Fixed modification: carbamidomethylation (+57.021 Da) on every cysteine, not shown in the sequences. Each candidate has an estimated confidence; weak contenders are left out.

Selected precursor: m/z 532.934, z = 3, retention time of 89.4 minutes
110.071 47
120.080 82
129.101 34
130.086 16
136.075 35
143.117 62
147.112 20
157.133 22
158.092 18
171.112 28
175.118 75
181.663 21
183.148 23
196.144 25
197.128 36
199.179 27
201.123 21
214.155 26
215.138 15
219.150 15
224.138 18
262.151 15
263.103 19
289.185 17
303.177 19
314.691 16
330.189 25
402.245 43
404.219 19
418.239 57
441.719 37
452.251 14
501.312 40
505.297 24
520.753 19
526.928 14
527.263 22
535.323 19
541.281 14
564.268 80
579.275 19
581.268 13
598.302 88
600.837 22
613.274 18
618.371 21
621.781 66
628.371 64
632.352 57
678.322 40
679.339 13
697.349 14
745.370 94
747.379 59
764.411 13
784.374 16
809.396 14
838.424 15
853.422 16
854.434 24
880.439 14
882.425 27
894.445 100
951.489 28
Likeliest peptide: QLLDSGTHFGHQTR [0.99]
Molecular formula: C68H105N23O22; Intensity explained: 41%; Bonds covered: 10 of 13; Protein: Small ribosomal subunit protein uS2 (rpsB, P9WH39); Position in protein: 8-21; Observed mass: 1595.780 Da
Fragment ions:
110.071: Imm-H
120.080: Imm-F
158.092: y1-NH3
175.118: y1
214.155: a2
224.138: b2-H2O
404.219: y3
441.719: y7²⁺
452.251: b4-H2O
520.753: y9²⁺
526.928: precursor-H2O³⁺
527.263: precursor-H2O³⁺ iso1
541.281: y4
564.268: y10²⁺
598.302: y5
613.274: y11-NH3²⁺
621.781: y11²⁺
678.322: y12²⁺
697.349: b7-H2O
745.370: y6
882.425: y7
Likely interfering peptide: AVFDMVVAGR/2 at m/z 532.78, with b2 171.112, y3 303.177, y4 402.245, y5 501.312, y6 632.352, y7 747.379, y8 894.445

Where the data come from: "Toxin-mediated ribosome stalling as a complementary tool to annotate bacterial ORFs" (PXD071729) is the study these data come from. The sample was sourced from Mycobacterium tuberculosis H37Rv. Proteins were digested with trypsin. Tandem mass spectra were obtained on Orbitrap Eclipse.